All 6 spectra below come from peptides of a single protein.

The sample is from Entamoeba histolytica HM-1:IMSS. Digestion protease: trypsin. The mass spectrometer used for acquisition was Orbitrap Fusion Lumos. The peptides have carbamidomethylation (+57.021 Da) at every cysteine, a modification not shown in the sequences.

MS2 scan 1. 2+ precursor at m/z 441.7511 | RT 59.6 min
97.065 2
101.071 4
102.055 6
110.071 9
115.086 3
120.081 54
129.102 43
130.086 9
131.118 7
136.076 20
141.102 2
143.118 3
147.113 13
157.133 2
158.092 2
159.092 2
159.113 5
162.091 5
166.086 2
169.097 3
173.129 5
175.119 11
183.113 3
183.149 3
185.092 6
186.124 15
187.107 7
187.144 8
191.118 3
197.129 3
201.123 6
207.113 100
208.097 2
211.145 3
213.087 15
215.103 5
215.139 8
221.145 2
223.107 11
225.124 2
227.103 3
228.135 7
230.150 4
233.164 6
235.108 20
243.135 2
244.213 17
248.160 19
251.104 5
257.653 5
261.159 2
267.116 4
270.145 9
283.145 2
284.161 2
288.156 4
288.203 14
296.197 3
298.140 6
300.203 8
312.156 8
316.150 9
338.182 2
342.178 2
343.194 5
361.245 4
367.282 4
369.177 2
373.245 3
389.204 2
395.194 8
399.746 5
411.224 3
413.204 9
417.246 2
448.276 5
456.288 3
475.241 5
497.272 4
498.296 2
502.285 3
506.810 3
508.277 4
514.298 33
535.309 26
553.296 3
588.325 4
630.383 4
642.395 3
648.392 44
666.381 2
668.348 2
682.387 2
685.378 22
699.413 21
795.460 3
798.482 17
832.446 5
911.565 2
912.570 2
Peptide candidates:
1. SFLSSITK	99%
Fragment annotation:
  120.081 imm F
  129.102 y1-H2O
  130.086 y1-NH3
  147.113 y1
  207.113 a2
  230.150 y2-H2O
  235.108 b2
  248.160 y2
  270.145 int LSS-H2O
  288.156 int LSS
  361.245 y3
  389.204 int SSIT
  448.276 y4
  535.309 y5
  630.383 y6-H2O
  648.392 y6
  795.460 y7

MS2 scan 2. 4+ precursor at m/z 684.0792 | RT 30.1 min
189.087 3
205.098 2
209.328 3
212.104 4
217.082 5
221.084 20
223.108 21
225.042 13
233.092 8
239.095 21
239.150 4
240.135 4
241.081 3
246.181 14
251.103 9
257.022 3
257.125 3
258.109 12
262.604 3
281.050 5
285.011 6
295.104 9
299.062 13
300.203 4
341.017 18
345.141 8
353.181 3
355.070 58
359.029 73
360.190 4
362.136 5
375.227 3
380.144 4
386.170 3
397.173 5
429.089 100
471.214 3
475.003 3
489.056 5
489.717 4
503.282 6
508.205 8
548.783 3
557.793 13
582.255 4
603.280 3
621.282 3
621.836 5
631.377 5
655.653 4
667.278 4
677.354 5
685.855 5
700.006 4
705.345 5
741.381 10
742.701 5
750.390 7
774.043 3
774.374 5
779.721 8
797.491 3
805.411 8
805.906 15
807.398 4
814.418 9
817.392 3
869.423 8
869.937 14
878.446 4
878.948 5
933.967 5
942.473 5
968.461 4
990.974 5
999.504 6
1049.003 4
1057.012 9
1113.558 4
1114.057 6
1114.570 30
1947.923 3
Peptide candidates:
1. YSEQLDNQQQEQKPEEQKQEVK	99%
Fragment annotation:
  223.108 a2
  233.092 b2-H2O
  246.181 y2
  251.103 b2
  345.141 int SEQ
  362.136 b3-H2O
  375.227 y3
  380.144 b3
  386.170 int QQE
  503.282 y4
  508.205 b4
  548.783 y9-H2O^2
  557.793 y9^2
  603.280 b5-H2O
  621.282 b5
  621.836 y10^2
  631.377 y5
  677.354 y11-NH3^2
  685.855 y11^2
  741.381 y12-H2O^2
  742.701 y18^3
  750.390 y12^2
  805.411 y13-H2O^2
  805.906 y13-NH3^2
  814.418 y13^2
  869.937 y14-NH3^2
  878.446 y14^2
  878.948 y14^2 isotope
  933.967 y15-NH3^2
  942.473 y15^2
  990.974 y16-NH3^2
  999.504 y16^2
  1057.012 y17^2
  1113.558 y18^2
  1114.057 y18^2 isotope
  1114.570 y9

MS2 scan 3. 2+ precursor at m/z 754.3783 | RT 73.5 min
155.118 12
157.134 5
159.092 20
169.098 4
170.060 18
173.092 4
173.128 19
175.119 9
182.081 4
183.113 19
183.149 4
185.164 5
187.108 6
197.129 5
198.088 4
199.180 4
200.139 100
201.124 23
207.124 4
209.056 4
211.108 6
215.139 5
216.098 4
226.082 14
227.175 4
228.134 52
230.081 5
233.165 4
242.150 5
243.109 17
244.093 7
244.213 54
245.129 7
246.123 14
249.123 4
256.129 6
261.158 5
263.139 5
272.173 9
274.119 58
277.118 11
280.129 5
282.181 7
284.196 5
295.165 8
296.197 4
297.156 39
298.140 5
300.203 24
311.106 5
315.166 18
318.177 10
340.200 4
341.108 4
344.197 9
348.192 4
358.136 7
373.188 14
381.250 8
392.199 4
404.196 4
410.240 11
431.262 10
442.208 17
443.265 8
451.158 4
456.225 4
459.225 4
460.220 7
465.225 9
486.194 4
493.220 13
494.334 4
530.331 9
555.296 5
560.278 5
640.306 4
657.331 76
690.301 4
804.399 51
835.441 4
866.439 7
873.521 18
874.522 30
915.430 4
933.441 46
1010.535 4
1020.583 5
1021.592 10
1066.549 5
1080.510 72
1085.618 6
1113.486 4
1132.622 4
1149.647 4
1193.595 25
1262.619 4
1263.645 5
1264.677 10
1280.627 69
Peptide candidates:
1. NISLFEFPSSNPR	99%
Fragment annotation:
  173.128 int IS-CO
  175.119 y1
  183.113 int IS-H2O
  200.139 a2
  201.124 int IS
  211.108 b2-NH3
  228.134 b2
  233.165 int LF-CO
  245.129 int FP
  249.123 int FE-CO
  261.158 int LF
  272.173 y2
  277.118 int FE
  297.156 b3-H2O
  298.140 b3-NH3
  315.166 b3
  348.192 int SLF
  410.240 b4-H2O
  456.225 y4-NH3
  560.278 y5
  640.306 y6-NH3
  657.331 y6
  804.399 y7
  915.430 y8-H2O
  933.441 y8
  1080.510 y9
  1193.595 y10
  1262.619 y11-H2O
  1280.627 y11
Apparently also in the isolation window: NQDQFPFVVLGNK (2+), giving b2 243.109, y3 318.177, b3 358.136, y4 431.262, b4 486.194, y5 530.331, y8 873.521, y9 1020.583

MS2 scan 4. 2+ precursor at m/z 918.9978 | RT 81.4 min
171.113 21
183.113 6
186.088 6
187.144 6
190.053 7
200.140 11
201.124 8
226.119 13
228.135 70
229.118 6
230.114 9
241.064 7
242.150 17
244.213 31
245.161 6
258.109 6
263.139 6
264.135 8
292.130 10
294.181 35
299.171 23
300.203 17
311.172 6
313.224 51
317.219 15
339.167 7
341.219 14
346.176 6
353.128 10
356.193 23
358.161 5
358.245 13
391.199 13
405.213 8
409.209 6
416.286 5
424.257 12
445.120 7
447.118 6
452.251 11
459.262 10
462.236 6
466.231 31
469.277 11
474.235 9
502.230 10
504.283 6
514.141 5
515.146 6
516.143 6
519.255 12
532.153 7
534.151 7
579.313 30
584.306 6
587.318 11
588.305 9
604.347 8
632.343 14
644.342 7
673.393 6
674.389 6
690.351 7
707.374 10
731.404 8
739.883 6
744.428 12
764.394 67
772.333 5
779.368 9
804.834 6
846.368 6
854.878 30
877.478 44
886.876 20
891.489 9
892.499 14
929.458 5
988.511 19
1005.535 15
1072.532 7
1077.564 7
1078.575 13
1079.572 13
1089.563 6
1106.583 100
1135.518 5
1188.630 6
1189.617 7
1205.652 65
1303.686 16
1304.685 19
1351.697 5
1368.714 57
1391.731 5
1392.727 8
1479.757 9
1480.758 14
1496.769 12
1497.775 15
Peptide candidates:
1. LGGLQYVTQLGQLGDFK	99%
Fragment annotation:
  171.113 b2
  183.113 int VT-H2O
  186.088 int GQ
  200.140 a3
  201.124 int VT
  228.135 b3
  230.114 int TQ
  242.150 int LQ
  263.139 int YV
  264.135 int QY-CO
  292.130 int QY
  294.181 y2
  299.171 int GLQ
  313.224 a4
  341.219 b4
  356.193 int GGLQ
  391.199 y3-H2O
  405.213 int LQY
  409.209 y3
  452.251 b5-NH3
  462.236 int GLQY
  466.231 y4
  469.277 b5
  504.283 int LQYV
  579.313 y5
  604.347 a6
  632.343 b6
  690.351 y6-NH3
  707.374 y6
  731.404 b7
  739.883 y13-H2O^2
  764.394 y7
  877.478 y8
  988.511 y9-NH3
  1005.535 y9
  1089.563 y10-NH3
  1106.583 y10
  1188.630 y11-NH3
  1205.652 y11
  1351.697 y12-NH3
  1368.714 y12
  1479.757 y13-NH3
  1480.758 y13-NH3 isotope
  1496.769 y13
  1497.775 y13 isotope

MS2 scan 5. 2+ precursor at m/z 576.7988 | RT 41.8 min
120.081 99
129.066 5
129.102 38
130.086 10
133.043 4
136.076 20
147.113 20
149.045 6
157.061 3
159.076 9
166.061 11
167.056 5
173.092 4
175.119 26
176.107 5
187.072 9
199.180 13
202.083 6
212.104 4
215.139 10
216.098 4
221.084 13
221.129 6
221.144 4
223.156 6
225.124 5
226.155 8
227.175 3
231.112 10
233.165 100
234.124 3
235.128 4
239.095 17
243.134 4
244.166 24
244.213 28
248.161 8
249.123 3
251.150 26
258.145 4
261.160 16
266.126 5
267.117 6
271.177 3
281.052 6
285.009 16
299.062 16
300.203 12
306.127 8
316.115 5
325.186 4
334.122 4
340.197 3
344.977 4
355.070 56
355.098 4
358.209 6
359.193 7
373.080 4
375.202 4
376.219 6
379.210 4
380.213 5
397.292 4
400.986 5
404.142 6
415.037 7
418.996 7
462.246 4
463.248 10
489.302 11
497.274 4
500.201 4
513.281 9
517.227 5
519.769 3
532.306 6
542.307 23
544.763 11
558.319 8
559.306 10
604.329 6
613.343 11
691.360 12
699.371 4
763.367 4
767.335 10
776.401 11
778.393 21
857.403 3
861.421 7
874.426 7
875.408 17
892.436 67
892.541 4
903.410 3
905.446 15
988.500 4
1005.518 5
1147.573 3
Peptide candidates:
1. FINSSDLQTK	99%
Fragment annotation:
  120.081 imm F
  129.102 y1-H2O
  130.086 y1-NH3
  147.113 y1
  233.165 a2
  248.161 y2
  261.160 b2
  358.209 y3-H2O
  359.193 y3-NH3
  375.202 b3
  376.219 y3
  404.142 int NSSD
  489.302 y4
  604.329 y5
  691.360 y6
  778.393 y7
  874.426 y8-H2O
  875.408 y8-NH3
  892.436 y8
  988.500 y9-NH3
  1005.518 y9
Apparently also in the isolation window: FTEYAPGVNR (2+), giving y1 175.119, b2 249.123, y5 542.307, y6 613.343, y7 776.401, y8 905.446

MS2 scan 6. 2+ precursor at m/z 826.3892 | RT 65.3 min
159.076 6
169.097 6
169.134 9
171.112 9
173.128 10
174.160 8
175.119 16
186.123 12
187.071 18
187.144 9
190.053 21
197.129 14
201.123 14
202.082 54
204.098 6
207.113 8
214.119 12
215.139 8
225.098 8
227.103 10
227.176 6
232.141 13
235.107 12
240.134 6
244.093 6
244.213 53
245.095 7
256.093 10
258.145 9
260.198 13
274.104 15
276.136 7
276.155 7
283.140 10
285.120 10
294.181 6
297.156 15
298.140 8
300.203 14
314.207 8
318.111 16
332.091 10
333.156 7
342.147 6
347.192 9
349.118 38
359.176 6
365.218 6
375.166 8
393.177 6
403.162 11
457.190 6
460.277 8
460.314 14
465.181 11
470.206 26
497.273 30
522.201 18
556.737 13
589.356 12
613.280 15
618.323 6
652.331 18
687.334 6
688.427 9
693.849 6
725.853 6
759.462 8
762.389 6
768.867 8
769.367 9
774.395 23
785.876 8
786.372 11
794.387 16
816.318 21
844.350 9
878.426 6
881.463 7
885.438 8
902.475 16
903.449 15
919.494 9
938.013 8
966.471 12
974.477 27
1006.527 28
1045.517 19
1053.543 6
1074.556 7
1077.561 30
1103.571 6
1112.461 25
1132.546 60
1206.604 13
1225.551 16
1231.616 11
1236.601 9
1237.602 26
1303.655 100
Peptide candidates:
1. SNM[Oxidation]PEASCAVESLLK	99%
Fragment annotation:
  202.082 b2
  260.198 y2
  285.120 b3-CH4SO
  298.140 int PEA
  314.207 int SLL
  332.091 b3-NH3
  349.118 b3
  460.314 y4
  589.356 y5
  652.331 y12^2
  688.427 y6
  693.849 y13-CH4SO^2
  725.853 y13^2
  759.462 y7
  794.387 precursor-CH4SO^2
  902.475 y8-NH3
  919.494 y8
  1006.527 y9
  1077.561 y10
  1206.604 y11
  1303.655 y12

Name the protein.
HEAT repeat domain containing protein (EHI_146520, C4MA08).

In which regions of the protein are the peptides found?
NISLFEFPSSNPR (43-55), LGGLQYVTQLGQLGDFK (150-166), SFLSSITK (252-259), SNMPEASCAVESLLK (281-295), FINSSDLQTK (316-325), YSEQLDNQQQEQKPEEQKQEVK (496-517).

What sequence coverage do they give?
Coverage: 85 of 715 residues, 12%.